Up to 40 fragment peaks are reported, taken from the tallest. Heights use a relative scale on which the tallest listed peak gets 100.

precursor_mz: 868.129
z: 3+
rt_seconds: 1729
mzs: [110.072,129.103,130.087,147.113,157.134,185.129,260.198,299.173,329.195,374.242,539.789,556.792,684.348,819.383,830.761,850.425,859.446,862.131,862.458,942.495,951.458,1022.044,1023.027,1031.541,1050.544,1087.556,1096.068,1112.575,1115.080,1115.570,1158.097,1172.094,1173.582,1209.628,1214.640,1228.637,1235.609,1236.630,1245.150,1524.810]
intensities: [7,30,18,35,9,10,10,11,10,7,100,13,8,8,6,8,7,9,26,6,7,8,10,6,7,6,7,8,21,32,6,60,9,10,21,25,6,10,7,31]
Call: IANLESERQAILADYRAQGENIK
P(correct): 99%
Molecular formula: C111H184N34O38
Calculated mass: 2601.3511 Da
Cleavages seen: 12 of 22
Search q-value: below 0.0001
Protein match: ATP synthase subunit b (atpF, Q72E00)
Protein positions: 82-104
Peaks accounted for: 539.79 = y9 2+, 1172.09 = b21 2+, 147.11 = y1, 1524.81 = b14, 129.10 = y1-H2O, 862.46 = precursor-NH3 3+, 1228.64 = b22 2+, 1115.08 = b20 2+, 130.09 = y1-NH3, 556.79 = b10 2+, 299.17 = b3, 1023.03 = y18-NH3 2+, 185.13 = b2, 260.20 = y2, 1236.63 = y22-NH3 2+, 1209.63 = y21 2+, 157.13 = a2, 862.13 = precursor-H2O 3+, 1112.58 = b10, 1022.04 = b18 2+, 1050.54 = b19 2+, 1096.07 = y19 2+, 374.24 = y3, 1245.15 = y22 2+, 1087.56 = y19-NH3 2+, 1031.54 = y18 2+

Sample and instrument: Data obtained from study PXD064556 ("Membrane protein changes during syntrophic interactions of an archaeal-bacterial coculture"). Species in the dataset: Nitratidesulfovibrio vulgaris str. Hildenborough and Methanococcus maripaludis S2. Conditions of this sample: material: whole cells; medium: CCMA medium, anaerobic, 37 °C; time: stationary phase. Enzyme used for proteolysis: trypsin. Fragmentation by HCD; spectra measured on Orbitrap Exploris 480.